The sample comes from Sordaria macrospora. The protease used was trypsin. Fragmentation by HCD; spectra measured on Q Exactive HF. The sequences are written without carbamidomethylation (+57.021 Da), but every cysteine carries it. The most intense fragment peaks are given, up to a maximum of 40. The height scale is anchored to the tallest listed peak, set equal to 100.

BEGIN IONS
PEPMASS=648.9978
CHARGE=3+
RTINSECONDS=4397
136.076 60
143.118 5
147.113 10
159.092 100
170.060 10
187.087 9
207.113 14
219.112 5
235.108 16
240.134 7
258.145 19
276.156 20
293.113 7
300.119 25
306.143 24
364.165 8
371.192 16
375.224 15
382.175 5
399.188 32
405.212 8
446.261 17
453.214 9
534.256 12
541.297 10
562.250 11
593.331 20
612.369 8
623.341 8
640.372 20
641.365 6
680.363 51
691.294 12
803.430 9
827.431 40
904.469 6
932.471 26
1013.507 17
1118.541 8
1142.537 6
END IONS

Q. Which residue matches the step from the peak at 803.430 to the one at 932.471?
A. The difference is 129.041, which corresponds to glutamate (E), residue mass 129.043.

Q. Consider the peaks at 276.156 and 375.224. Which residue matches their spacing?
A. That is a gap of 99.068, so it matches valine (V) (residue mass 99.068).

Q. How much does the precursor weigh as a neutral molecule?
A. 1943.972 Da, which is the difference m/z − 1.00728 multiplied by 3.

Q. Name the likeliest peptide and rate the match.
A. KLPSDVYEWFSFAVEK
Assignment confidence: 99%
Other contenders: none found

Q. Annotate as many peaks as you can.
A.
136.076  immonium Y
147.113  y1
159.092  immonium W
207.113  int(FS-CO)
219.112  int(FA)
235.108  int(FS)
258.145  y2-H2O
276.156  y2
293.113  int(YE)
300.119  int(PSD)
306.143  int(SFA)
364.165  int(FSF-H2O)
375.224  y3
382.175  int(FSF)
399.188  int(PSDV)
405.212  y7-H2O++
446.261  y4
453.214  int(FSFA)
541.297  b5
562.250  int(PSDVY)
593.331  y5
612.369  a6
623.341  b6-NH3
640.372  b6
680.363  y6
691.294  int(PSDVYE)
803.430  b7
827.431  y7
932.471  b8
1013.507  y8
1118.541  b9
1142.537  y9

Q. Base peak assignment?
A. m/z 159.092 is assigned as immonium W, that is, the immonium ion of tryptophan.

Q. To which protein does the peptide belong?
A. 5-methyltetrahydropteroyltriglutamate--homocysteine S-methyltransferase (SMACR_05345, A0A8S8ZWH3), residues 345 to 360.

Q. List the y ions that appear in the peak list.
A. y1, y2, y3, y4, y5, y6, y7, y8 and y9.